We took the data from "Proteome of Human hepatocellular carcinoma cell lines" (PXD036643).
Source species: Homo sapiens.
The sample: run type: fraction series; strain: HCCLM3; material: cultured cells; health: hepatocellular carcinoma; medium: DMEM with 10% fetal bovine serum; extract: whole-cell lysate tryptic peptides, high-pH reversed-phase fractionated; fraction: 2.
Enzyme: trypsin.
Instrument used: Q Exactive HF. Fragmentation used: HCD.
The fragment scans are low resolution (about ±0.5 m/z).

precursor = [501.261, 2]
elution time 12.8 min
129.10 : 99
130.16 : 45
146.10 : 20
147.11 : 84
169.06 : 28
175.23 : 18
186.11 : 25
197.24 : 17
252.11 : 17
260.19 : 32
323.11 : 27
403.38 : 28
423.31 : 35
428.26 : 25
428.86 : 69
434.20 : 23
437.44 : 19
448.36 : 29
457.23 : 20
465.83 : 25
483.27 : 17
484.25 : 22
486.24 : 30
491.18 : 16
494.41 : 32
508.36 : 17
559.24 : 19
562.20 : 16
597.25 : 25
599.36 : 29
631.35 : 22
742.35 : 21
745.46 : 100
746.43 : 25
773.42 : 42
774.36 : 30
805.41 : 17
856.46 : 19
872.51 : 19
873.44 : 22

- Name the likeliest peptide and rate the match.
  1. AGQGGHAYLK: 99%

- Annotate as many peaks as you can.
  129.10 [b2] | 147.11 [y1] | 260.19 [y2] | 423.31 [y3] | 437.44 [y8(2+)] | 465.83 [y9(2+)] | 491.18 [b6-NH3] | 494.41 [y4] | 508.36 [b6] | 562.20 [b7-NH3] | 631.35 [y5] | 742.35 [b8] | 745.46 [y7] | 746.43 [y7 M+1] | 856.46 [y8-NH3] | 873.44 [y8]